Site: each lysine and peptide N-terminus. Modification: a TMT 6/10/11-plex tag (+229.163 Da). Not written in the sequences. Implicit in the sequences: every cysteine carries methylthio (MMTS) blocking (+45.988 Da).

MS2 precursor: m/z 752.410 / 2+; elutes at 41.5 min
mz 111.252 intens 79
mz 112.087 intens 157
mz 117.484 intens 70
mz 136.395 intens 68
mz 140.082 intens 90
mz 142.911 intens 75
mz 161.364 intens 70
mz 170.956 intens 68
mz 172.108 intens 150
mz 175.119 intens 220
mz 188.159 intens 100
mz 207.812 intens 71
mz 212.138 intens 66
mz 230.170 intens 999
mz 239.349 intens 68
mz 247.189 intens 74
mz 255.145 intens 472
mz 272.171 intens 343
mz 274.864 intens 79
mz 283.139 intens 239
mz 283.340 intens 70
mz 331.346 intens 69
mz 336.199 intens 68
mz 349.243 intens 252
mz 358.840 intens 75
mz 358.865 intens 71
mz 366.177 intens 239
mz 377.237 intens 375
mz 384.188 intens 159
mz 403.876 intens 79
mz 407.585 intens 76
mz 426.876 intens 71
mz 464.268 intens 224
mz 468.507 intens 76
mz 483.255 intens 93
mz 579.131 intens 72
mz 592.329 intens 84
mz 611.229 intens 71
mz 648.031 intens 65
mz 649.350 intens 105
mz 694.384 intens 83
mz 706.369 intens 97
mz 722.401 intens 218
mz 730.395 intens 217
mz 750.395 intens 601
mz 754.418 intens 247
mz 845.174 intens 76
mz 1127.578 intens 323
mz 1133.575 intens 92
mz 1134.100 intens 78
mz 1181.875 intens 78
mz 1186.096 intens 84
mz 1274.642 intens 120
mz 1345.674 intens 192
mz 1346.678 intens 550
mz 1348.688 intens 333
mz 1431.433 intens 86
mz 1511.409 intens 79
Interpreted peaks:
m/z 175.12: y1 +R
m/z 272.17: y2 +P
m/z 754.42: y7
m/z 1127.58: y11
m/z 377.24: b1 +F
m/z 464.27: b2 +S
m/z 592.33: b3 +Q
m/z 649.35: b4 +G
m/z 750.40: b5 +T
m/z 1133.58: b9
m/z 255.15: y2-NH3
m/z 349.24: a1
m/z 722.40: a5
m/z 283.14: internal PGQ
m/z 384.19: internal QGTP
m/z 483.26: internal PGQTV
m/z 112.09: R-NH3 immonium
m/z 230.17: tag ion
Sequence: FSQGTPGQTVPR (confident)
Formula: C63[13C]4H107N18[15N]O20
Calculated mass: 1502.8044 Da
Explained intensity: 55%
Bond coverage: 8 of 11
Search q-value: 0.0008
From protein: Proline rich basic protein 1 (PROB1, G1SS20)
Location: 362-373
Species: Oryctolagus cuniculus
Order not fixed by the main ion series: P6-T9

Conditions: The origin of the sample is Oryctolagus cuniculus. The sample: strain: New Zealand White; material: left ventricular myocardium; tmt channels: daunorubicin-treated and saline control, 3 animals each. The sample was digested using trypsin. Fragmentation: HCD; instrument: Q Exactive.